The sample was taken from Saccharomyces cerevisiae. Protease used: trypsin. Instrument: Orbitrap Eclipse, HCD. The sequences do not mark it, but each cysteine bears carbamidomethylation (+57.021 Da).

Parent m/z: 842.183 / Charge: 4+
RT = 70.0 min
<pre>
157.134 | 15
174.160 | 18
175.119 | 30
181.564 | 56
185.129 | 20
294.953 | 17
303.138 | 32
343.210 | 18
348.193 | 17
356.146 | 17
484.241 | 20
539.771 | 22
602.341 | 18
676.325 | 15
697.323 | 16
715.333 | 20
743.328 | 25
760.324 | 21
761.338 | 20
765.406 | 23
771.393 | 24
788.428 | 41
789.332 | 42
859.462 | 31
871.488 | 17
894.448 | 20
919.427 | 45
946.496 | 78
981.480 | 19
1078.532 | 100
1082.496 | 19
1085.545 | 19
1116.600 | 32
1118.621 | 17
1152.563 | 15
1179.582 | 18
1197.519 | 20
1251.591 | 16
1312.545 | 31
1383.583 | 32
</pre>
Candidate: IAYIK[+42.0106]QHAFAHIESHLDK[+42.0106]TPSEYIQWR
Reliability: 0.30
Peak identities:
<pre>
157.134 | 15 <a2>
174.160 | 18 <n/a>
175.119 | 30 <y1>
181.564 | 56 <n/a>
185.129 | 20 <b2>
294.953 | 17 <n/a>
303.138 | 32 <n/a>
343.210 | 18 <n/a>
348.193 | 17 <b3>
356.146 | 17 <n/a>
484.241 | 20 <internal DK[+42.0106]TP>
539.771 | 22 <y8(2+)>
602.341 | 18 <y4>
676.325 | 15 <n/a>
697.323 | 16 <n/a>
715.333 | 20 <n/a>
743.328 | 25 <n/a>
760.324 | 21 <n/a>
761.338 | 20 <n/a>
765.406 | 23 <y5>
771.393 | 24 <n/a>
788.428 | 41 <n/a>
789.332 | 42 <n/a>
859.462 | 31 <n/a>
871.488 | 17 <n/a>
894.448 | 20 <y6>
919.427 | 45 <n/a>
946.496 | 78 <n/a>
981.480 | 19 <y7>
1078.532 | 100 <y8>
1082.496 | 19 <n/a>
1085.545 | 19 <n/a>
1116.600 | 32 <n/a>
1118.621 | 17 <n/a>
1152.563 | 15 <n/a>
1179.582 | 18 <y9>
1197.519 | 20 <n/a>
1251.591 | 16 <n/a>
1312.545 | 31 <n/a>
1383.583 | 32 <n/a>
</pre>